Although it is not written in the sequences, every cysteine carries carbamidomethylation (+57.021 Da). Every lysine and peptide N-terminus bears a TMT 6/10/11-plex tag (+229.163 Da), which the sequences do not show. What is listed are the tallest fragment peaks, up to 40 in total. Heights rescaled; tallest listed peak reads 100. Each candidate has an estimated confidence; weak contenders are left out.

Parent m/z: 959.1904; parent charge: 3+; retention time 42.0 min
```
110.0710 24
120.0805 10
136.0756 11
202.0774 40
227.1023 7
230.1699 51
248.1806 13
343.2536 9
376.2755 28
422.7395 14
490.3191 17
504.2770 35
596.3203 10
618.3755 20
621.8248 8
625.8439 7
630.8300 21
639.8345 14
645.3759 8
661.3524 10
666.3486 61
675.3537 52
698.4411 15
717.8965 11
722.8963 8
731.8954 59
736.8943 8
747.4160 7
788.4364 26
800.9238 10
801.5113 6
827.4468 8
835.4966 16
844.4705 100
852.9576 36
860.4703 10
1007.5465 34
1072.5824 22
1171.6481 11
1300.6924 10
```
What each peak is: 376.2755 [y1+ +K] | 490.3191 [y2+ +N] | 618.3755 [y3+ +Q] | 747.4160 [y4+ +E] | 844.4705 [y5+ +P] | 422.7395 [y5++] | 1072.5824 [y7+ +LD] | 1171.6481 [y8+ +V] | 1300.6924 [y9+ +E] | 343.2536 [b1+ +I] | 698.4411 [b5+] | 835.4966 [b6+ +H] | 1007.5465 [b8+ +GD] | 504.2770 [b8++] | 596.3203 [b10++ +PS] | 639.8345 [b11++ +S] | 675.3537 [b12++ +A] | 731.8954 [b13++ +L] | 788.4364 [b14++ +L] | 852.9576 [b15++ +E] | 827.4468 [y5-NH3+] | 630.8300 [b11-H2O++] | 666.3486 [b12-H2O++] | 722.8963 [b13-H2O++] | 227.1023 [int. PE] | 110.0710 [immonium H] | 230.1699 [cleaved tag]
Interpretation: IGQGLHGDPSSALLEVLDPEQNK, probability 0.99
Modifications: only the fixed ones | Theoretical neutral mass: 2874.5493 Da | Precursor mass error: +0.0 ppm | Share of listed intensity explained: 82% | Cleavages seen: 16 of 22 | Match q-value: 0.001 | Neutral mass: 2874.549 Da

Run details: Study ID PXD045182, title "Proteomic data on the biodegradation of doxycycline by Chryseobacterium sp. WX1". The specimen is from Chryseobacterium sp. P567. The protein sample was treated with trypsin for digestion. The instrument in this experiment was Orbitrap Exploris 480; ions were fragmented by HCD.